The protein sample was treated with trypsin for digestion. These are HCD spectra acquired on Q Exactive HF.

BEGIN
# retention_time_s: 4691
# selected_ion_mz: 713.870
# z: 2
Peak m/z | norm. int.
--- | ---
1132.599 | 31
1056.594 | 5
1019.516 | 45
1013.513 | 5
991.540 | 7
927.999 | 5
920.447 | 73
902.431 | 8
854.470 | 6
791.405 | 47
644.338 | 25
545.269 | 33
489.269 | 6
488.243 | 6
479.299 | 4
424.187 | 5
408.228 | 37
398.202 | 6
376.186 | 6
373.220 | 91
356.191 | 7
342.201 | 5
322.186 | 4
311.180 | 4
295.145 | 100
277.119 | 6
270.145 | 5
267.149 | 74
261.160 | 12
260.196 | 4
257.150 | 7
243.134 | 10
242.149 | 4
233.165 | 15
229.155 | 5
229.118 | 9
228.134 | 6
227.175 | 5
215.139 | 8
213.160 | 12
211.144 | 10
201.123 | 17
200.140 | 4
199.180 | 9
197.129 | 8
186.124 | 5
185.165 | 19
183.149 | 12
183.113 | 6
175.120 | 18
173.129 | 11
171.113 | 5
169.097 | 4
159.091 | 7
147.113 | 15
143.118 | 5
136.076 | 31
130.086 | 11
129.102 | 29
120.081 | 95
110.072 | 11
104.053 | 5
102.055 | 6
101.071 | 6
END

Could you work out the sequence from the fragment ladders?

Taking the precursor at m/z 713.870 with its charge of 2+, we get a neutral mass of 1425.725 Da.

Beginning at water plus a proton (19.018), read the y ions from the C-terminus:
y1 175.120: +156.102 = R
y3 373.220: +198.100 = a gap, perhaps P + T
y4 488.243: +115.023 = D
y5 545.269: +57.026 = G
y6 644.338: +99.069 = V
y7 791.405: +147.067 = F
y8 920.447: +129.042 = E
y9 1019.516: +99.069 = V
y10 1132.599: +113.083 = L/I
Last y -> MH+ (whole peptide): 294.13 = perhaps F + F

b series, read from the N-terminus, beginning at a proton (1.007):
b2 295.145: +294.138 = perhaps F + F
b3 408.228: +113.083 = L/I

Result: (294.138 Da)LVEFVGD(198.100 Da)R, incomplete where a mass is shown. Read L as L or I.

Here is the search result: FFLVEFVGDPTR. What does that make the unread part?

294.138 = FF (calculated 294.137)
198.100 = PT (calculated 198.100)
Total: 1425.729 Da calculated, 1425.725 Da from the precursor.

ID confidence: 0.99
Peaks accounted for:
mz,ion
102.06,immonium E
120.08,immonium F
175.12,y1
185.17,int(LV-28)
201.12,int(VE-28)
213.16,int(LV)
229.12,int(VE)
233.17,int(FL-28)
261.16,int(FL)
267.15,a2
277.12,int(EF)
295.15,b2
342.20,int(LVE)
356.19,y3-17
373.22,y3
376.19,int(VEF)
408.23,b3
488.24,y4
489.27,int(FLVE)
545.27,y5
644.34,y6
791.41,y7
902.43,y8-18
920.45,y8
1019.52,y9
1132.60,y10